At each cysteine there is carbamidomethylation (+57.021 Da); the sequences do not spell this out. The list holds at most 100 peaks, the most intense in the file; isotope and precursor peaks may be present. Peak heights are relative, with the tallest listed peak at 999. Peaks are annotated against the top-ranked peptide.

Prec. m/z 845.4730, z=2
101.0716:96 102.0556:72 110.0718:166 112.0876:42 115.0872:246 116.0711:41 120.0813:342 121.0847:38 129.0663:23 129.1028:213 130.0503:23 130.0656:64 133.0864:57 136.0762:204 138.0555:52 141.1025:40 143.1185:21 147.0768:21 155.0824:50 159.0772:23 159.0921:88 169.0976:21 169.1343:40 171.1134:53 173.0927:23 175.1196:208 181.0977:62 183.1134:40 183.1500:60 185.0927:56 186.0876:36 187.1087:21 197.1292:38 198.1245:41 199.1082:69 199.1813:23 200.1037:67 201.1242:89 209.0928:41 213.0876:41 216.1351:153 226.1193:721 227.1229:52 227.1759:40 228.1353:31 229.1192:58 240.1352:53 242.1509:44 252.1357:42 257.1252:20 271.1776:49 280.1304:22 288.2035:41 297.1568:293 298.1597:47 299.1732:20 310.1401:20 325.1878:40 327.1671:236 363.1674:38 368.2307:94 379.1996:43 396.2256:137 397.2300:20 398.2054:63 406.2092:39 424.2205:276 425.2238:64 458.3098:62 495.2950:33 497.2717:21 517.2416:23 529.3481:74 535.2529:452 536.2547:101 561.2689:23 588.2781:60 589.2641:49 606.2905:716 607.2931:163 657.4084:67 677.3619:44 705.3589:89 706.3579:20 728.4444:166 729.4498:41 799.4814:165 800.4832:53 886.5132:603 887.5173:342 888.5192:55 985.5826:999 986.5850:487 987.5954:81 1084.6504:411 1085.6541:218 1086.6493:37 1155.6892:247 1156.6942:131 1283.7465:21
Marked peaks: 101.0716 [Imm-Q]; 112.0876 [Imm-R-17]; 129.0663 [int AG]; 143.1185 [int AV-28]; 159.0772 [int SA]; 169.0976 [int VS-18]; 171.1134 [int AV]; 175.1196 [y1]; 181.0977 [a2]; 187.1087 [int VS]; 198.1245 [int PQ-28]; 199.1082 [int PT]; 199.1813 [int LL-28]; 200.1037 [int QA]; 209.0928 [b2]; 226.1193 [int PQ]; 227.1229 [int PQ 13C]; 227.1759 [int LL]; 242.1509 [int AGL]; 257.1252 [int QAG]; 271.1776 [y2-17]; 288.2035 [y2]; 297.1568 [int PQA]; 298.1597 [int PQA 13C]; 299.1732 [int QAV]; 310.1401 [b3]; 327.1671 [int TPQ]; 396.2256 [int PQAV]; 397.2300 [int PQAV 13C]; 398.2054 [int TPQA]; 424.2205 [int PTPQ]; 425.2238 [int PTPQ 13C]; 458.3098 [y4]; 495.2950 [int PQAVV]; 517.2416 [b5-18]; 529.3481 [y5]; 535.2529 [b5]; 536.2547 [b5 13C]; 588.2781 [b6-18]; 589.2641 [b6-17]; 606.2905 [b6]; 607.2931 [b6 13C]; 657.4084 [y6]; 677.3619 [a7]; 705.3589 [b7]; 706.3579 [b7 13C]; 728.4444 [y7]; 729.4498 [y7 13C]; 799.4814 [y8]; 800.4832 [y8 13C]; 886.5132 [y9]; 887.5173 [y9 13C]; 888.5192 [y9 13C2]; 985.5826 [y10]; 986.5850 [y10 13C]; 987.5954 [y10 13C2]; 1084.6504 [y11]; 1085.6541 [y11 13C]; 1086.6493 [y11 13C2]; 1155.6892 [y12]; 1156.6942 [y12 13C]; 1283.7465 [y13]
Interpretation: [Gln->pyro-Glu]-QPTPQAVVSAAQAGLLR (99%)
Mods: cyclisation to pyroglutamate on the N-terminus
Chemical formula: C74H124N22O23
Calculated monoisotopic mass: 1688.9210 Da
Precursor mass error: +6.2 ppm
Share of listed intensity explained: 76%
Backbone bonds with an ion: 14 of 16
Protein: Secretory carrier-associated membrane protein 2 (SCAMP2, O15127)
Protein positions: 71-87
Neutral mass: 1688.931 Da
Order not fixed by the main ion series: Q1-P2, G14-L15

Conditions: Taxon: Homo sapiens. Sample details: strain: EBV-transformed B-lymphoblastoid cell line; material: cells; medium: RPMI with 10% fetal calf serum; extract: HLA-DQ bound peptides, anti-DQ affinity purification and acid elution; method: nano-LC C18, Q Exactive data-dependent acquisition, positive mode. Tandem mass spectra were obtained by HCD.